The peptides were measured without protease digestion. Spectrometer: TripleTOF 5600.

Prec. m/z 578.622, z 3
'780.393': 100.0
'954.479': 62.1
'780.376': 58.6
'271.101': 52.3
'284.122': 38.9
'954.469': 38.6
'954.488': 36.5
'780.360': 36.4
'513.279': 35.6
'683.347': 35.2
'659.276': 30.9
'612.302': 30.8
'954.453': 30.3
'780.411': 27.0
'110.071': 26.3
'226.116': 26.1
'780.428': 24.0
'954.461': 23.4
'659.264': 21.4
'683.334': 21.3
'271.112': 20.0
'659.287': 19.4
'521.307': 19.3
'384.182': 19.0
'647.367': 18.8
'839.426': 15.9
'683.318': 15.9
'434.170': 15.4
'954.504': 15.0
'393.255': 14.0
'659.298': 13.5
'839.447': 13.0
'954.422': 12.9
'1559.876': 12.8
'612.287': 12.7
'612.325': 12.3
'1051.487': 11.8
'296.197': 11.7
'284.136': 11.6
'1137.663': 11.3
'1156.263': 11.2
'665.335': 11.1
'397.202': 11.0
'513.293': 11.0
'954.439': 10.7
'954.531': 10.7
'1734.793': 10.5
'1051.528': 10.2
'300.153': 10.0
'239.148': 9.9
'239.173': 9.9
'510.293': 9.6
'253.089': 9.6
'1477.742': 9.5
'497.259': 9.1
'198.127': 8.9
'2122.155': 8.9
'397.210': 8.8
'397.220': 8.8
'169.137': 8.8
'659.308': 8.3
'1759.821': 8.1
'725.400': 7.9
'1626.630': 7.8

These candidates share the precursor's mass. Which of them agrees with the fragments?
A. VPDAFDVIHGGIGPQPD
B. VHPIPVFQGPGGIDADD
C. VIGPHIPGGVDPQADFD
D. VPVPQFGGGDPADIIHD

The peptide is VPVPQFGGGDPADIIHD (D). b and y ions that find a matching peak: 2 for A, 0 for B, 0 for C and 12 for D.

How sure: secure
Peaks accounted for: y7 (780.393), y2 (271.101), int. DPA (284.122), b10 (954.469), y5 (612.302), imm. H (110.071), y6 (683.334), b5 (521.307), y3 (384.182), b4 (393.255), b9 (839.447), b3 (296.197), y6-H2O (665.335), b11 (1051.528), int. PADII (510.293), y2-H2O (253.089), int. PADI (397.210), b7 (725.400)